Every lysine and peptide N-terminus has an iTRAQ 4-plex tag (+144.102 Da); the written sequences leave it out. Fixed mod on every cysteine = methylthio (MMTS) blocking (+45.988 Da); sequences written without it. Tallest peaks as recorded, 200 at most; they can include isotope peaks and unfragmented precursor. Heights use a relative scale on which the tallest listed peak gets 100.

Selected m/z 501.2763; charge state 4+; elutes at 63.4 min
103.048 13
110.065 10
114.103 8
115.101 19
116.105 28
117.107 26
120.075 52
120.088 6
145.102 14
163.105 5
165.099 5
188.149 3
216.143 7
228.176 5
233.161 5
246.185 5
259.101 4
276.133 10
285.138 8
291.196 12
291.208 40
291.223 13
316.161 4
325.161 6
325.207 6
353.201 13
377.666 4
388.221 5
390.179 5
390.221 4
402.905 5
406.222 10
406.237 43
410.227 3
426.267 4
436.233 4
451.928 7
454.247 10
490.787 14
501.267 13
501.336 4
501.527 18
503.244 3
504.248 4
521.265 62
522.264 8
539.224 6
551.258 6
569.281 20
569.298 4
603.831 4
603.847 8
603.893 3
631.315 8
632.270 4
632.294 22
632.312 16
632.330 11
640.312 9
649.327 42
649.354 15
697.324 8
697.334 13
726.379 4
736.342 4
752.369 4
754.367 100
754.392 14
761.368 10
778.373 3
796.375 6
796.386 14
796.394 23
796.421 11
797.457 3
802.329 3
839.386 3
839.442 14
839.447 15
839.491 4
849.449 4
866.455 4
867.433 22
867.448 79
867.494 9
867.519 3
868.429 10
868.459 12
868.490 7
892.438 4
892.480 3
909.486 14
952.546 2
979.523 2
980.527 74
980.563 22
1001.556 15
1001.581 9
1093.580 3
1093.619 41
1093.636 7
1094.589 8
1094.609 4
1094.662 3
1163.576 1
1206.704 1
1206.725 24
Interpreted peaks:
- b7+, 754.367
- b8+, 867.448
- b9+, 980.527
- y3+, 521.265
- y2+, 406.237
- y4+, 649.327
- b10+, 1093.619
- y1+, 291.208
- reporter ion, 116.105
- reporter ion, 117.107
- y5+, 796.394
- y4-NH3+, 632.294
- b4+, 569.281
- a8+, 839.442
- y6+, 909.486
- b2+, 353.201
- b6+, 697.334
- b4-H2O++, 276.133
- b3+, 454.247
- b5+, 640.312
- y4-H2O+, 631.315
- reporter ion, 114.103
- y3+ M+1, 522.264
- b4++, 285.138
- b11++, 603.847
- b1+, 216.143
- y4++, 325.161
- b4-H2O+, 551.258
- a2+, 325.207
- y2-H2O+, 388.221
- y5-NH3++, 390.179
- y4-H2O++, 316.161
- y3-NH3+, 504.248
- b8-H2O+, 849.449
- b3-H2O+, 436.233
- y6-NH3+, 892.438
- b7-H2O+, 736.342
- a1+, 188.149
- y5-H2O+, 778.373
- b11+, 1206.704
Top hit: AHTDAGGIILLFQDDK
Chance of being right: 0.50
Lower-ranked matches: AHTDAGGLILLFQDDK - 0.50

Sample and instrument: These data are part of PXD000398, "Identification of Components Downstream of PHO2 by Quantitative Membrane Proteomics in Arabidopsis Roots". This sample is of Arabidopsis thaliana origin. The sample: material: root; fraction: SCX fraction 48. Digestion was done with trypsin. The data come from TripleTOF 5600.